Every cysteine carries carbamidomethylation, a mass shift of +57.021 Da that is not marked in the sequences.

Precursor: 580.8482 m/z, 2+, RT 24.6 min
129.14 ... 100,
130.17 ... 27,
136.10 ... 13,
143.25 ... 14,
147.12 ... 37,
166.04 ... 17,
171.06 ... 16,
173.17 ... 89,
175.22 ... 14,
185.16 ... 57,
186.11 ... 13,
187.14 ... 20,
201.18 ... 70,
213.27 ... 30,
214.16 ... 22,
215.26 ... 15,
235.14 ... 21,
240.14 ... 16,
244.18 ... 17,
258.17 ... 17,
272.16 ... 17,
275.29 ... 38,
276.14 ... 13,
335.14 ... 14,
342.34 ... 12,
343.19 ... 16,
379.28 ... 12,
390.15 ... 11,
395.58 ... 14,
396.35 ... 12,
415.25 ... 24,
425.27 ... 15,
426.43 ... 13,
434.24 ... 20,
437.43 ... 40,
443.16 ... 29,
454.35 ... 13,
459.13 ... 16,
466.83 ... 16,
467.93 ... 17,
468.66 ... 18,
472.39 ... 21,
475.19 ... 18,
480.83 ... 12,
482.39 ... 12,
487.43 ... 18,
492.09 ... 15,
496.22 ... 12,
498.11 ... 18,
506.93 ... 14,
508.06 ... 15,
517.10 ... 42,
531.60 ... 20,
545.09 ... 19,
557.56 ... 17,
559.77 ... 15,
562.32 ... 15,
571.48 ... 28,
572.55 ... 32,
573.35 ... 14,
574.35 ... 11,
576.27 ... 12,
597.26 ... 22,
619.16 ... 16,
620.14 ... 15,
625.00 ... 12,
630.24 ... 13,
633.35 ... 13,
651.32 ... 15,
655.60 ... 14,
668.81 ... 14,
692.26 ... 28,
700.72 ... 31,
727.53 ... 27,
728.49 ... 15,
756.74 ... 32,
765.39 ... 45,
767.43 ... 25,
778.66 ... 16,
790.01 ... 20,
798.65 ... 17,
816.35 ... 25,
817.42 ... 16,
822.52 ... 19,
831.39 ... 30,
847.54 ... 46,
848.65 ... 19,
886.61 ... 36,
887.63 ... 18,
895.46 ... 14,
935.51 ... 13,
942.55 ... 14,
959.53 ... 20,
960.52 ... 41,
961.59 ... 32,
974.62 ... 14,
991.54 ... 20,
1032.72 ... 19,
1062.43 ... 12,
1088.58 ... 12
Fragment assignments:
m/z 129.14: y1-H2O
m/z 147.12: y1
m/z 173.17: a2
m/z 201.18: b2
m/z 275.29: y2
m/z 390.15: y3
m/z 415.25: b4
m/z 480.83: y8++
m/z 633.35: y5
m/z 847.54: y7
m/z 848.65: y7 M+1
m/z 886.61: b8
m/z 887.63: b8 M+1
m/z 960.52: y8
m/z 961.59: y8 M+1
Rank 1: TVLTLKDDKK
Confidence: 99%
PTMs: none | Elemental formula: C51H93N13O17 | Calculated monoisotopic mass: 1159.6812 Da | Cleavages seen: 7 of 9 | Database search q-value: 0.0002 | Observed mass: 1159.682 Da | Stretches of unproven order: T1-V2, K6-D7

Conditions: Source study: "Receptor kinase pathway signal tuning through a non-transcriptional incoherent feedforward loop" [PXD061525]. Sample: Arabidopsis thaliana. Digestion enzyme: trypsin. Spectra from Orbitrap Fusion. Low-resolution MS/MS; allow 0.5 m/z on fragment masses.